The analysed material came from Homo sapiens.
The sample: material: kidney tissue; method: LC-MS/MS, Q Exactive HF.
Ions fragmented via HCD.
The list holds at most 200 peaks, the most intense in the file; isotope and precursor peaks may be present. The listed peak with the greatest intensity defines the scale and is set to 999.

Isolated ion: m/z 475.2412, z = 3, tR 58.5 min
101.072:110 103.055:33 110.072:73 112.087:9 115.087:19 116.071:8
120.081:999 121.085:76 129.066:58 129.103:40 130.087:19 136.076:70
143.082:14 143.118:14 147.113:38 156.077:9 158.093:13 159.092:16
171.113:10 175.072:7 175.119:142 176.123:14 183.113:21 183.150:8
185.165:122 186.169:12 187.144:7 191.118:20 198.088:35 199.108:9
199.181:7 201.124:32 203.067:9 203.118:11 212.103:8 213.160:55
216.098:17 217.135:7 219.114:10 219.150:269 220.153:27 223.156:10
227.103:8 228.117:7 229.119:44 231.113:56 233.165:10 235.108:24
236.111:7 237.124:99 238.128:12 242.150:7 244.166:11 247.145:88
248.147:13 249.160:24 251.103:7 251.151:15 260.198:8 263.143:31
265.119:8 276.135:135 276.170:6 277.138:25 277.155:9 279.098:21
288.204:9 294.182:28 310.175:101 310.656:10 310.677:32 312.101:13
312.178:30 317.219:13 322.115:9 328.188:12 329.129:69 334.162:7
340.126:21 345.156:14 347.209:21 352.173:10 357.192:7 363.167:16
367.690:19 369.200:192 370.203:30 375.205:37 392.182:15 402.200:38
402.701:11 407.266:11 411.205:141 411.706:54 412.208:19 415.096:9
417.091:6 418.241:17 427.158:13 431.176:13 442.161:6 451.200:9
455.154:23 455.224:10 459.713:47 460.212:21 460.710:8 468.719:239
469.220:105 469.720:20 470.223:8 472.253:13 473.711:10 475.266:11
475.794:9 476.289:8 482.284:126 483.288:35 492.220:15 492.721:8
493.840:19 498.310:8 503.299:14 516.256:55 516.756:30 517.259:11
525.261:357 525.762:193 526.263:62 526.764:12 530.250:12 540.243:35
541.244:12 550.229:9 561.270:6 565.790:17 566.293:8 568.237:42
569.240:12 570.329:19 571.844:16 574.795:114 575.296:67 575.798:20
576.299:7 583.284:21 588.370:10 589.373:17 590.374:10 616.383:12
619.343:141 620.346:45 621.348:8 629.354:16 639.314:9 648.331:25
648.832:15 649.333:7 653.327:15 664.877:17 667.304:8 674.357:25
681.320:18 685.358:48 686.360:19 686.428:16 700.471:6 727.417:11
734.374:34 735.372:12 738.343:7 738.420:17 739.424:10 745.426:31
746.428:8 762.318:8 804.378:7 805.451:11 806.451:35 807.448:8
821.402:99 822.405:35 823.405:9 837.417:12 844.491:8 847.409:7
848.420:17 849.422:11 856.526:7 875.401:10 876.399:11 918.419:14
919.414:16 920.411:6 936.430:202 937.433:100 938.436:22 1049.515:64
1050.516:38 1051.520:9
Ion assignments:
y1 175.119
y2 312.178
y3 369.200
y4 482.284
y5 619.343
y5^2 310.175
y6 734.374
y6^2 367.690
y7 821.402
y7^2 411.205
y8 936.430
y8^2 468.719
y9 1049.515
y9^2 525.261
y10^2 574.795
y11^2 648.331
b2 129.066
b3 276.135
b4 375.205
y1-NH3 158.093
y3-NH3 352.173
y7-NH3 804.378
y7-H2O^2 402.200
y8-H2O 918.419
y8-H2O^2 459.713
y9-H2O^2 516.256
y10-H2O^2 565.790
b4-H2O 357.192
a2 101.072
a4 347.209
int(LG-CO) 143.118
int(LG) 171.113
int(DS-CO) 175.072
int(VI-CO) 185.165
int(AF-CO) 191.118
int(ID-CO) 201.124
int(DS) 203.067
int(VI) 213.160
int(AF) 219.114
int(FV-CO) 219.150
int(HL-CO) 223.156
int(ID) 229.119
int(FV) 247.145
int(HL) 251.151
int(SDH-H2O) 322.115
int(VID) 328.188
int(SDH) 340.126
int(IDSD) 431.176
int(DSDH) 455.154
H immonium 110.072
R-NH3 immonium 112.087
F immonium 120.081
F immonium isotope 121.085
y1 isotope 176.123
int(VI-CO) isotope 186.169
int(FV-CO) isotope 220.153
int(FV) isotope 248.147
b3 isotope 277.138
y5^2 isotope 310.677
y3 isotope 370.203
y7-H2O^2 isotope 402.701
y7^2 isotope 411.706
y7^2 2nd isotope 412.208
y8-H2O^2 isotope 460.212
y8-H2O^2 2nd isotope 460.710
y8^2 isotope 469.220
y8^2 2nd isotope 469.720
y8^2 3rd isotope 470.223
y4 isotope 483.288
y9-H2O^2 isotope 516.756
y9-H2O^2 2nd isotope 517.259
y9^2 isotope 525.762
y9^2 2nd isotope 526.263
y9^2 3rd isotope 526.764
y10-H2O^2 isotope 566.293
y10^2 isotope 575.296
y10^2 2nd isotope 575.798
y10^2 3rd isotope 576.299
y5 isotope 620.346
y5 2nd isotope 621.348
y11^2 isotope 648.832
y11^2 2nd isotope 649.333
y6 isotope 735.372
y7 isotope 822.405
y7 2nd isotope 823.405
y8 isotope 937.433
y8 2nd isotope 938.436
y9 isotope 1050.516
y9 2nd isotope 1051.520
Suggested sequence: GAFVIDSDHLGHR [0.99]
Mods: none; Theoretical neutral mass: 1422.7004 Da; Precursor mass error: +1.0 ppm; Intensity explained: 76%; Backbone bonds with an ion: 11 of 12; From protein: Bifunctional coenzyme A synthase (COASY, Q13057); Location: 382-394; Species: Homo sapiens; Measured neutral mass: 1422.702 Da; Order taken from the database: G1-A2